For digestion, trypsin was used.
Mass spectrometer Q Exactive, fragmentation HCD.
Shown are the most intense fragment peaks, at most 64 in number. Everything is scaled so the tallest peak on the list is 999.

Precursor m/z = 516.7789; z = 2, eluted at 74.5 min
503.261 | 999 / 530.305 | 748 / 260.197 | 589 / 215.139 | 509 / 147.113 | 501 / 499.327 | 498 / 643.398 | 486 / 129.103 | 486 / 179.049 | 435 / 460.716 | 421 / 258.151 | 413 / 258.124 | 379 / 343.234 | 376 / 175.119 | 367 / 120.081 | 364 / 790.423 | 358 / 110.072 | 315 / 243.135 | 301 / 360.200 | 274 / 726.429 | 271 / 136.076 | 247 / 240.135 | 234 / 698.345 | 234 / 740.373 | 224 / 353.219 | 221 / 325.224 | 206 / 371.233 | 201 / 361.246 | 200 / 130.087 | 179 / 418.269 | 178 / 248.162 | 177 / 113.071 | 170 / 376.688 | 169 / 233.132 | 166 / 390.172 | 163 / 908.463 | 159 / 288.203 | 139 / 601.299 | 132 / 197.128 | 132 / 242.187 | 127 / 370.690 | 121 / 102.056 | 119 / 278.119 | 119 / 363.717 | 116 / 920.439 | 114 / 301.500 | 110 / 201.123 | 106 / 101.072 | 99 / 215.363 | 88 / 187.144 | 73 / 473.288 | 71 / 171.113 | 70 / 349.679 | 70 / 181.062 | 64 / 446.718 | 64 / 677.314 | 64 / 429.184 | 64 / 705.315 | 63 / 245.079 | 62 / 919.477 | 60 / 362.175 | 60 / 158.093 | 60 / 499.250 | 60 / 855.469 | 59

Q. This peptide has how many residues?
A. Residues: 9.

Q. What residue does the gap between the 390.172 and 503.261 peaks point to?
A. The spacing of 113.089 matches leucine or isoleucine (L/I), whose residue mass is 113.084.

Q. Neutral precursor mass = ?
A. 1031.543 Da, the result of (m/z minus 1.00728) times 2.

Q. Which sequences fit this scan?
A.
- LEM[+15.9949]LGIGQR [0.99]

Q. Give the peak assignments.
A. b4 = 503.26 | y5 = 530.31 | a2 = 215.14 | y6 = 643.40 | y1 = 175.12 | y7 = 790.42 | b2 = 243.14 | y3 = 360.20 | y7-CH4SO = 726.43 | b3 = 390.17 | Imm-E = 102.06 | Imm-Q = 101.07 | y4 = 473.29 | y8 = 919.48 | a3 = 362.18 | y1-NH3 = 158.09 | y8-CH4SO = 855.47

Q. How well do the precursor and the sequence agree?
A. Error in ppm: -0.1 (calculated m/z 516.7790).

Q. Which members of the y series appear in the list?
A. y1, y3, y4, y5, y6, y7 and y8.